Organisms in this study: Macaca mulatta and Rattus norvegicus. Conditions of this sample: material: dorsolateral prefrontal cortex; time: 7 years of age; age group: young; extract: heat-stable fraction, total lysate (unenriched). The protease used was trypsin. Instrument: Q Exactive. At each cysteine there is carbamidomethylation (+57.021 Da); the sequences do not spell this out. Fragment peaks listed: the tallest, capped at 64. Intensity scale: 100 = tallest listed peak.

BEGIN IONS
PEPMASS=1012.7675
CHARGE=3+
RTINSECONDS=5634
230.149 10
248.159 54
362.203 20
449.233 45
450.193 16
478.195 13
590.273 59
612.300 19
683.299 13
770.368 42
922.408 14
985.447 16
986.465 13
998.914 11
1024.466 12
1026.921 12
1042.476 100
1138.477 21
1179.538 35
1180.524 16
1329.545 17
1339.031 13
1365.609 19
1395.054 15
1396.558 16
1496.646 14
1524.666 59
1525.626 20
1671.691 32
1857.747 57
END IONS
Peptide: SAN[+0.9840]GFPYREDEEGAFGEHGSQGTYSNTK
Certainty: favoured, 80%
Measured neutral mass: 3035.281 Da
Identified fragments: 230.149 y2-H2O, 248.159 y2, 362.203 y3, 449.233 y4, 450.193 a5, 478.195 b5, 590.273 y11++, 612.300 y5, 683.299 y13++, 770.368 y7, 985.447 y9, 998.914 y19-NH3++, 1024.466 y10-H2O, 1042.476 y10, 1138.477 b10, 1179.538 y11, 1329.545 b25-NH3++, 1365.609 y13, 1395.054 b26++, 1396.558 b12, 1671.691 b15, 1857.747 b17